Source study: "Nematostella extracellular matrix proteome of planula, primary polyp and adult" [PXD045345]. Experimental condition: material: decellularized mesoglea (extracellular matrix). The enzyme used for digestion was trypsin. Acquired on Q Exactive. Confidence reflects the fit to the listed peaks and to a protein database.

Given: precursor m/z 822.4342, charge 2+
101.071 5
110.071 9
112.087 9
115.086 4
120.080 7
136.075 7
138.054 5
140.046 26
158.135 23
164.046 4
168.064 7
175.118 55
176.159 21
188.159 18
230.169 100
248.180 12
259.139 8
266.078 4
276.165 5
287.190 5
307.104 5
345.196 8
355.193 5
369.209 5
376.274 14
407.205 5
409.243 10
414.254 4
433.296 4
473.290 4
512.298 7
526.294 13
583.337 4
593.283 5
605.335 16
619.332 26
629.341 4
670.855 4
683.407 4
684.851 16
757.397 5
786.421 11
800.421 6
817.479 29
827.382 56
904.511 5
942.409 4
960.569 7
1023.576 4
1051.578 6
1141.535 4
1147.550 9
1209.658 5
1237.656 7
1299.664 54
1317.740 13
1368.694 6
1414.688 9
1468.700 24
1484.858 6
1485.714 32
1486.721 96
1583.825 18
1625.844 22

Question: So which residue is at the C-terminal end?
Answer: Arginine, symbol R.

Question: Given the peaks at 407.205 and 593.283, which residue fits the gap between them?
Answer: A gap of 186.078 fits tryptophan (W), residue mass 186.079.

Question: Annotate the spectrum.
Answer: imm R-NH3 at 112.09, imm F at 120.08, y1 at 175.12, intact tag at 230.17, y2-NH3 at 259.14, y2 at 276.17, b1 at 345.20, y3 at 407.21, b5^2 at 526.29, y4 at 593.28, b6^2 at 619.33, b7^2 at 684.85, b3 at 817.48, y6 at 827.38, b4 at 904.51, y7 at 942.41, a5 at 1023.58, b5 at 1051.58, a6 at 1209.66, b6 at 1237.66, y8 at 1299.66, b7 at 1368.69

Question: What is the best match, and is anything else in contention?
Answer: [TMT6plex]-DK[TMT6plex]DSFWMTR - 0.99

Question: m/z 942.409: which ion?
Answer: The ion observed at m/z 942.409 is y7. It represents the last 7 residues (DSFWMTR), charge 1+.

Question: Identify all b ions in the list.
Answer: b1, b3, b4, b5, b6 and b7.